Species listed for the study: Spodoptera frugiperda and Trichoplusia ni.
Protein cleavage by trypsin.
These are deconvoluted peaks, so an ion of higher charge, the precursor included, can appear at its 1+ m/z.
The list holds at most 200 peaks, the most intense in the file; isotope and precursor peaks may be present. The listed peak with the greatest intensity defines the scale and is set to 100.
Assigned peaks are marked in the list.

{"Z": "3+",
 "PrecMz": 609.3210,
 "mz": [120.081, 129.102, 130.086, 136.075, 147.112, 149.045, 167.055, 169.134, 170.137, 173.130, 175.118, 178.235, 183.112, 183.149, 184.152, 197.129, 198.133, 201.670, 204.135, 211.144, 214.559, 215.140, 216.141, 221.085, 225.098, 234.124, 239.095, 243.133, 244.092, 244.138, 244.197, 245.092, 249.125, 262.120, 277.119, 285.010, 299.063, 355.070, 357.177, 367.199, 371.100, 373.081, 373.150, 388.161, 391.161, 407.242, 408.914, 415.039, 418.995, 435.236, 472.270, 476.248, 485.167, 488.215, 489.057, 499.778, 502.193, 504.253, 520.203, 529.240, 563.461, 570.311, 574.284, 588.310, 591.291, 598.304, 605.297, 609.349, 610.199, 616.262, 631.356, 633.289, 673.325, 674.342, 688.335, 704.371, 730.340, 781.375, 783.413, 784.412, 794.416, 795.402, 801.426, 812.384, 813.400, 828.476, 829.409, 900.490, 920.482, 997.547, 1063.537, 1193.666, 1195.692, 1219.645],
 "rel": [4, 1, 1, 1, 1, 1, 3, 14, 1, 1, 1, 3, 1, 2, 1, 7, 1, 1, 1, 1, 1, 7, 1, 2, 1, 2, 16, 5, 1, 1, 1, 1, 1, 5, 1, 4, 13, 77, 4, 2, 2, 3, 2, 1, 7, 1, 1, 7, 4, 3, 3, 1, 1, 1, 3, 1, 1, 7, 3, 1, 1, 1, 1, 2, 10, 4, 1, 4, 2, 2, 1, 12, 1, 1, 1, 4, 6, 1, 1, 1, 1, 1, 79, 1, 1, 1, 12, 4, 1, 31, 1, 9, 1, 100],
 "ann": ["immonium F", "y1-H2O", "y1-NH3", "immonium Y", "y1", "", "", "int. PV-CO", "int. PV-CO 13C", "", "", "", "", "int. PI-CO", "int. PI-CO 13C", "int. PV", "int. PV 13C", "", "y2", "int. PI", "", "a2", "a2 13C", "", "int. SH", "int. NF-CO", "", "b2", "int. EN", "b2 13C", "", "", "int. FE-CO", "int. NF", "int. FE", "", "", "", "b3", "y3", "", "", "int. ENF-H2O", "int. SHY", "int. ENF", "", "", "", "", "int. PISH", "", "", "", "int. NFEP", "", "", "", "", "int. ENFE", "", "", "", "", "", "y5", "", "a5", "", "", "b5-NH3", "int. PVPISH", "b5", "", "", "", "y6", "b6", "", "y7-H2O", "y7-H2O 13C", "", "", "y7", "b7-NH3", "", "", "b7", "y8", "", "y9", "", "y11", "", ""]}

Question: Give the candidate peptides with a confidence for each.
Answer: IENFEPVPVPISHYGK
P(correct): 99%

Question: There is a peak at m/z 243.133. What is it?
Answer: The signal at m/z 243.133 is annotated b2: the first 2 residues (IE), charge 1+.

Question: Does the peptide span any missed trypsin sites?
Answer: It has none.